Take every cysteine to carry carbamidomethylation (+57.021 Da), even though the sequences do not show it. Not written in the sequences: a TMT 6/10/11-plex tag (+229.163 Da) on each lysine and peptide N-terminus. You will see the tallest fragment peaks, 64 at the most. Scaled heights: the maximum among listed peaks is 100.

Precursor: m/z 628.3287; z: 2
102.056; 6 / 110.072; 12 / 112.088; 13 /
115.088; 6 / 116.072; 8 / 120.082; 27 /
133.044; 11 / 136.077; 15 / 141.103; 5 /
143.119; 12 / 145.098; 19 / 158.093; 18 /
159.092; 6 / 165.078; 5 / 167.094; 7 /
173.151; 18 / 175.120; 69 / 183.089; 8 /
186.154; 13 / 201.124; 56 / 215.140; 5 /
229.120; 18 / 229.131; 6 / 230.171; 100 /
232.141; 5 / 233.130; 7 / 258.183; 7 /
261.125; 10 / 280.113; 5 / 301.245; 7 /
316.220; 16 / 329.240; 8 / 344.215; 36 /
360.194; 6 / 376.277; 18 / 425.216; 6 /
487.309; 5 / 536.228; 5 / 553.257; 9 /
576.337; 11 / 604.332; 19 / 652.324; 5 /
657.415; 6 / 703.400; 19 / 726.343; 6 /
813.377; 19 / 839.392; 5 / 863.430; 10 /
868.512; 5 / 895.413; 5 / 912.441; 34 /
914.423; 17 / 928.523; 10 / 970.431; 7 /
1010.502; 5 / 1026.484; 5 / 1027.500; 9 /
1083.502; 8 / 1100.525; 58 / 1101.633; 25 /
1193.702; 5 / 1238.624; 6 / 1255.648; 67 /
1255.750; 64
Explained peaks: 175.120 -> y1 +R; 553.257 -> y4 +CFA; 652.324 -> y5 +V; 912.441 -> y7 +PY; 344.215 -> b1 +N; 604.332 -> b3 +PY; 703.400 -> b4 +V; 863.430 -> b5 +C; 1010.502 -> b6 +F; 158.093 -> y1-NH3; 229.131 -> y2-NH3; 536.228 -> y4-NH3; 895.413 -> y7-NH3; 316.220 -> a1; 576.337 -> a3; 1255.648 -> p; 360.194 -> internal-PYV; 112.088 -> imm(R-NH3); 120.082 -> imm(F); 133.044 -> imm(C(cam)); 136.077 -> imm(Y); 230.171 -> tag ion
Possible identities: {"NPYVCFAR": "confident"}
Formula: C54[13C]4H87N14[15N]O14S; Mass error: +3.7 ppm; Protein's organism: Cupriavidus necator; Measured neutral mass: 1254.643 Da

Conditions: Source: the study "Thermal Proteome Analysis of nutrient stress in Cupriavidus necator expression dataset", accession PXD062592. The sample under study is from Cupriavidus necator H16. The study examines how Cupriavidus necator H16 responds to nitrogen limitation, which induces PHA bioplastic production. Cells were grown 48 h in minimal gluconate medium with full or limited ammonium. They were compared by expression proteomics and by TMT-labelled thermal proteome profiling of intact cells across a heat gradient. The sample: strain: H16; material: cells. The proteins underwent trypsin digestion. Acquired on Q Exactive. Fragments with a clear isotope pattern were recalculated as singly charged ions.